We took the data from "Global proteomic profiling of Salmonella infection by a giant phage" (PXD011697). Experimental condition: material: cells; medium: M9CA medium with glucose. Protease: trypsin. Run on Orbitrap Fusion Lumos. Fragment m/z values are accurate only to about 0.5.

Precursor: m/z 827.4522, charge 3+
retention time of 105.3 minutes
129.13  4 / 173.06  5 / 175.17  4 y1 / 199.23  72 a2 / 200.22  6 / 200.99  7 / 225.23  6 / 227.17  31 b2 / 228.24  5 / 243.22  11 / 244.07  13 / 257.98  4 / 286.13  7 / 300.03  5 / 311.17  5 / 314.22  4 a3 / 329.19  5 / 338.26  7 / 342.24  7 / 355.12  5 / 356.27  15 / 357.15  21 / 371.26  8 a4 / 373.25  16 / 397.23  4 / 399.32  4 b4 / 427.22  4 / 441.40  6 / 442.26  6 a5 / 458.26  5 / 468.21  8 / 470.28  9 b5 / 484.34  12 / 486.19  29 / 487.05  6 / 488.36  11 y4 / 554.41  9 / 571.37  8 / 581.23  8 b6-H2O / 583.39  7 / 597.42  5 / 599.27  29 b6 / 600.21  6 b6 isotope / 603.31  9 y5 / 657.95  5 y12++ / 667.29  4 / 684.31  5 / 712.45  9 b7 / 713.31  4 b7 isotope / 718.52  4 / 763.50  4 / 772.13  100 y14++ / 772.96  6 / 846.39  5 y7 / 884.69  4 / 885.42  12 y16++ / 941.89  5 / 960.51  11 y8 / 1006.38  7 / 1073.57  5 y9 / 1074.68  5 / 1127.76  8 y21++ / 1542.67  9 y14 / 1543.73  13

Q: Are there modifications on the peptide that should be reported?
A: No reportable modification.

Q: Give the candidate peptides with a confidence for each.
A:
  IIDGAELLIPMAGLINKDDELAR (prob. 99%)

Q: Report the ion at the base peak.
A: What appears at m/z 772.13 is y14++, namely the last 14 residues (PMAGLINKDDELAR), charge 2+.

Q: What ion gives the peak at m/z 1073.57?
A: Identity of m/z 1073.57: y9 - the last 9 residues (INKDDELAR), charge 1+.

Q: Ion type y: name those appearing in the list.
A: y1, y4, y5, y7, y8, y9, y12, y14, y16 and y21.

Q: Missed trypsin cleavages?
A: Yes, 1; the enzyme did not cut after K17.